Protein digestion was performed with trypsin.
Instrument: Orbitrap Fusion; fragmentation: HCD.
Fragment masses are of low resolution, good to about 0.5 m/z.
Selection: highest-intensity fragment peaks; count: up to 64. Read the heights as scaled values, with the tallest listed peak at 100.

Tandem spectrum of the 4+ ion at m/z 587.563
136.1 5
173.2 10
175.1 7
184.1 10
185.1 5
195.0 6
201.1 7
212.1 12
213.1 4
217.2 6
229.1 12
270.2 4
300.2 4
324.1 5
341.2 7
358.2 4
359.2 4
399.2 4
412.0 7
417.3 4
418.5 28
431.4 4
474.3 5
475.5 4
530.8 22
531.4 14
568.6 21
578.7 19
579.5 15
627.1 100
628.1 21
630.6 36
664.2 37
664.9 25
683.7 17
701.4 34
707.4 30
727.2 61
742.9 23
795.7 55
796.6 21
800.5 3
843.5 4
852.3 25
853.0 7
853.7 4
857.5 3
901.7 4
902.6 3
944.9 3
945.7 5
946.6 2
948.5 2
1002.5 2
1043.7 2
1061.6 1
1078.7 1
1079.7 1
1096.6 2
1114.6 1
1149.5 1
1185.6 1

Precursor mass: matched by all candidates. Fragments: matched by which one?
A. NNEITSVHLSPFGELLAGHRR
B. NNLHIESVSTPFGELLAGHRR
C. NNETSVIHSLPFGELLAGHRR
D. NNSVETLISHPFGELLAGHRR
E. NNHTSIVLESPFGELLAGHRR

Candidate C.

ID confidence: 99%
Annotated peaks:
mz,ion
627.1,y11(2+)
727.2,y13(2+)
795.7,y14(2+)
664.2,y18(3+)
630.6,y17(3+)
707.4,y19(3+)
418.5,y11(3+)
852.3,y15(2+)
530.8,y14(3+)
568.6,y15(3+)
578.7,y10(2+)
683.7,y12(2+)
212.1,b2-NH3
229.1,b2
201.1,a2
175.1,y1
341.2,b3-NH3
358.2,b3
901.7,y16(2+)
944.9,y17(2+)